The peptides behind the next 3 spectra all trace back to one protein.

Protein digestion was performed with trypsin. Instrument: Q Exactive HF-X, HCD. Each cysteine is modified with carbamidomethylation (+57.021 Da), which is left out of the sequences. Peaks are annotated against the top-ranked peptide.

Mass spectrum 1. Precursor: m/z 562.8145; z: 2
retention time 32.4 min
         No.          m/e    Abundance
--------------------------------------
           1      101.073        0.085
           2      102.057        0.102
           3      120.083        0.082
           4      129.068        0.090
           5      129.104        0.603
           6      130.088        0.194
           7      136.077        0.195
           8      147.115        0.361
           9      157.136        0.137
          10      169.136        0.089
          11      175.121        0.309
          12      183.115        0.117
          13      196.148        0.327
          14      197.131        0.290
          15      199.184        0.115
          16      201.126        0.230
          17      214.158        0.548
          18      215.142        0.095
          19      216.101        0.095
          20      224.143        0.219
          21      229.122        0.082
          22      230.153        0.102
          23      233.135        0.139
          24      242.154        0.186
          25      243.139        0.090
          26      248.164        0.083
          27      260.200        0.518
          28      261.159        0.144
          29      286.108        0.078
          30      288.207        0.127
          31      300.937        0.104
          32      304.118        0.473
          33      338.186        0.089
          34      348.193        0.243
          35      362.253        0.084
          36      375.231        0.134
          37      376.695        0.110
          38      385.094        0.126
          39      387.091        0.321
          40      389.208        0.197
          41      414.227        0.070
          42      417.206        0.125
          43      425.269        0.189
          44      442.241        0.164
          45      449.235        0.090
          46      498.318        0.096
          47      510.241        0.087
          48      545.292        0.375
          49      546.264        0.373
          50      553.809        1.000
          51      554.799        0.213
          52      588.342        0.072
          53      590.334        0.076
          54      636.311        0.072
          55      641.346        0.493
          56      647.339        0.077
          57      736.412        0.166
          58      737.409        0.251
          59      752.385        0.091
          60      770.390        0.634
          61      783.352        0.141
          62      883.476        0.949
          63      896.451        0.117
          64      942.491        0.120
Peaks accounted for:
175.12  y1 +R
288.21  y2 +L
425.27  y3 +H
641.35  y5 +SE
770.39  y6 +E
883.48  y7 +I
442.24  y7²⁺
242.15  b2 +QI
752.39  y6-H2O
376.70  y6-H2O²⁺
224.14  b2-H2O
101.07  a1
214.16  a2
553.81  parent-H2O²⁺
102.06  E immonium
Peptide matches:
1. QIIESEHLR	0.99

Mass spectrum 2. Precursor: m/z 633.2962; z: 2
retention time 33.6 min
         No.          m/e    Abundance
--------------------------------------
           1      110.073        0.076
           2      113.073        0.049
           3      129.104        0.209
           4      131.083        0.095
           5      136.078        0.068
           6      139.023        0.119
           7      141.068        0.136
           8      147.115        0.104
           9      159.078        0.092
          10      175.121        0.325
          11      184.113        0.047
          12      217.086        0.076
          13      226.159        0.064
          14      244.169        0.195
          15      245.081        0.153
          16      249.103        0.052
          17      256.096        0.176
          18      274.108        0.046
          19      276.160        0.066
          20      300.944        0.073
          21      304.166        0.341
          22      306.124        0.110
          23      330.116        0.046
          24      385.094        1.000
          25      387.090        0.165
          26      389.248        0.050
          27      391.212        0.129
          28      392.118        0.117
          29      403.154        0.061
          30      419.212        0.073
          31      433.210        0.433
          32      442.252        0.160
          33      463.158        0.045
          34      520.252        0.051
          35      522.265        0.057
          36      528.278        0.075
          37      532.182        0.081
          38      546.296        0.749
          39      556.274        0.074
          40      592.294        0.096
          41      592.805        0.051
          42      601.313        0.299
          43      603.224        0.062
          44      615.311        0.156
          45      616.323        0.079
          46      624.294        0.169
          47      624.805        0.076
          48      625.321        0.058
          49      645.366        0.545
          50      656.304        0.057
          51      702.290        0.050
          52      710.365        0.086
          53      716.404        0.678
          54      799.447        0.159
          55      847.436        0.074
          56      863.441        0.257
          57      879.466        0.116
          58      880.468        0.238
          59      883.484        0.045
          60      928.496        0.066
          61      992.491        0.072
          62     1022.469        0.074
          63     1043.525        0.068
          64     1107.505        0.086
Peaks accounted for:
175.12  y1 +R
304.17  y2 +E
433.21  y3 +E
546.30  y4 +I
645.37  y5 +V
716.40  y6 +A
863.44  y7 +M[Oxidation]
992.49  y8 +E
1107.51  y9 +D
159.08  b2 +GT
274.11  b3 +D
403.15  b4 +E
799.45  y7-CH4SO
141.07  b2-H2O
256.10  b3-H2O
532.18  b5-H2O
702.29  b7-H2O
131.08  a2
624.29  parent-H2O²⁺
217.09  internal-TD
245.08  internal-DE
392.12  internal-DEM[Oxidation]
463.16  internal-DEM[Oxidation]A
Peptide matches:
1. GTDEM[Oxidation]AVIEER	0.99

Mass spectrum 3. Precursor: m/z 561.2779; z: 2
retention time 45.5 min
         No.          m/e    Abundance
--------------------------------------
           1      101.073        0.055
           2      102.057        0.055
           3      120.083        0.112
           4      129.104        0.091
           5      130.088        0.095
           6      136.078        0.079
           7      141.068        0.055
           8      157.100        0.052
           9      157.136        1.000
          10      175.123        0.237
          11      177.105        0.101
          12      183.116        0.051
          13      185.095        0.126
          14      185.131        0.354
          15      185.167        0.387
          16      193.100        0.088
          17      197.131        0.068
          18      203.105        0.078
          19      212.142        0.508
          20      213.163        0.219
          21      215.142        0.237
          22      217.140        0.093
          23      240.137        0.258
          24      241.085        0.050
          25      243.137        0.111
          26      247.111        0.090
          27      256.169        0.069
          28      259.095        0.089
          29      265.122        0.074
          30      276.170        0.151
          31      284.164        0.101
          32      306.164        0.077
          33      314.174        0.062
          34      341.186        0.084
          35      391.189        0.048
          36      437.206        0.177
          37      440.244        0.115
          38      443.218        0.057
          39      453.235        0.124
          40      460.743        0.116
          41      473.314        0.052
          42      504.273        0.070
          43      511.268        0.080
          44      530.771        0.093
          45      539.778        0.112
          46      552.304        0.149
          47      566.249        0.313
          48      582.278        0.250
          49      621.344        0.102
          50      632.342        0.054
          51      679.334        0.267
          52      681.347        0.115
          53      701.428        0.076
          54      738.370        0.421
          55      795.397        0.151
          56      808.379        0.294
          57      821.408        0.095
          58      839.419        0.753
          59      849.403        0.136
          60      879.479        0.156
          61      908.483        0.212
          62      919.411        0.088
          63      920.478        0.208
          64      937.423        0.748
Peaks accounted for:
175.12  y1 +R
306.16  y2 +M
437.21  y3 +M
566.25  y4 +E
679.33  y5 +I
808.38  y6 +E
937.42  y7 +E
185.13  b2 +AI
314.17  b3 +E
443.22  b4 +E
919.41  y7-H2O
157.14  a2
102.06  E immonium
Peptide matches:
1. AIEEIEMMR	0.99
Probably mixed in: IVIYQLDEK (2+), giving b2 213.16, y3 391.19, y4 504.27, y6 795.40, y7 908.48

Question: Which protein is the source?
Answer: Guanylate kinase (gmk, A0AAW9K6Q4, Carnobacterium maltaromaticum).

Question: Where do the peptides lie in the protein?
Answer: GTDEMAVIEER (139-149), AIEEIEMMR (153-161), QIIESEHLR (181-189).

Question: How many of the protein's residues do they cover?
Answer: Sequence coverage is 14% (29 of 204 residues).